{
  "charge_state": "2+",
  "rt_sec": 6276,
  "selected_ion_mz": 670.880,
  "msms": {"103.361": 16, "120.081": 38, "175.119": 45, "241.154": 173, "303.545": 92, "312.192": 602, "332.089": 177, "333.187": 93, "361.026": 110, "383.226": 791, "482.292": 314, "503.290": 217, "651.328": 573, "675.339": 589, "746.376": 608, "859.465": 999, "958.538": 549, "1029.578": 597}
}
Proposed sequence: [Formyl]-LVAAVLAGDVAGTR
Est. probability: 0.90
Mods: formylation on the N-terminus; Monoisotopic mass: 1339.7460 Da; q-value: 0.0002; Protein's organism: Chlamydomonas reinhardtii; Precursor neutral mass: 1339.745 Da; Residues the ladder does not order: L1-V2, G8-D9, V10-A11, G12-T13
Labelled peaks:
| m/z | ion |
|---|---|
| 175.119 | y1 |
| 241.154 | b2 |
| 312.192 | b3 |
| 333.187 | y3 |
| 383.226 | b4 |
| 482.292 | b5 |
| 503.290 | y5 |
| 675.339 | y7 |
| 746.376 | y8 |
| 859.465 | y9 |
| 958.538 | y10 |
| 1029.578 | y11 |

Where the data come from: Organism of origin: Chlamydomonas reinhardtii. Sample conditions: material: cells, membrane-enriched pellet; treatment: UV-B; time: 16 h; medium: High Salt Medium. Protease: trypsin. Acquisition was done on Q Exactive HF.